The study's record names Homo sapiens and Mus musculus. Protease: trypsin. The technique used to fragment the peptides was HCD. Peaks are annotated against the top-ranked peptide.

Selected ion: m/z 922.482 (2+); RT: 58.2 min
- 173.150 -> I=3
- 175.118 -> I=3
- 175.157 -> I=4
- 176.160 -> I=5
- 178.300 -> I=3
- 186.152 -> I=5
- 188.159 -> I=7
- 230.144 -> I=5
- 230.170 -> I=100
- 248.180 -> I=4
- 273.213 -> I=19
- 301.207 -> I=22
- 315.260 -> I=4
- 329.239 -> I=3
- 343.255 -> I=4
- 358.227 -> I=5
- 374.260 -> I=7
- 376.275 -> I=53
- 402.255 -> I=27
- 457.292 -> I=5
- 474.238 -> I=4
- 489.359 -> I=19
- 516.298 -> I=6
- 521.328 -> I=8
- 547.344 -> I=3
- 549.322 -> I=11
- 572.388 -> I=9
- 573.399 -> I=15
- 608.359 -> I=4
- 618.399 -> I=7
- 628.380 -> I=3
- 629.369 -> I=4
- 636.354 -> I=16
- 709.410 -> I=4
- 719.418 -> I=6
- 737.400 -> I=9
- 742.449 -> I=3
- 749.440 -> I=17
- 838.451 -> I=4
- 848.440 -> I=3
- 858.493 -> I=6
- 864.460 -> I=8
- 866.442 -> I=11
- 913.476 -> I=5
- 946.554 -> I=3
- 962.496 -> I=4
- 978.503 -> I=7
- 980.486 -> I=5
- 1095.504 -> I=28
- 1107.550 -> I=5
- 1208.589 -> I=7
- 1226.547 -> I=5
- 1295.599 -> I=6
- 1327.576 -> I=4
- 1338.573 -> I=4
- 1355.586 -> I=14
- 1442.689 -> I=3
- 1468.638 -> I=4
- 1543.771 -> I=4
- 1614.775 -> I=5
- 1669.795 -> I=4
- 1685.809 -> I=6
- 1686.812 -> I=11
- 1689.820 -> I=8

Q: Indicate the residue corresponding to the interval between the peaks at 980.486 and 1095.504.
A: The separation is 115.018, consistent with aspartate (D) at residue mass 115.027.

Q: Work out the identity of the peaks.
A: whole tag at 230.170 | y1 at 376.275 | b8 at 1095.504 | b2 at 402.255 | b1 at 301.207 | y2 at 489.359 | a1 at 273.213 | y4 at 749.440 | b4 at 636.354 | b10 at 1355.586 | b3 at 549.322 | b6 at 866.442 | b5 at 737.400 | a3 at 521.328 | y5 at 864.460 | y3 at 618.399 | y6 at 978.503 | a2 at 374.260 | y8 at 1208.589 | b7 at 980.486 | y7 at 1107.550 | b9 at 1226.547 | prec-H2O++ at 913.476 | a4 at 608.359 | b10-NH3 at 1338.573 | a5 at 709.410 | a6 at 838.451 | y11 at 1543.771 | y10 at 1442.689 | b6-H2O at 848.440

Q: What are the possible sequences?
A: (tmt)-ATFSTENDMEIK(tmt), secure

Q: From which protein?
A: RB1-inducible coiled-coil protein 1 (Rb1cc1, Q9ESK9, Mus musculus), residues 90 to 101.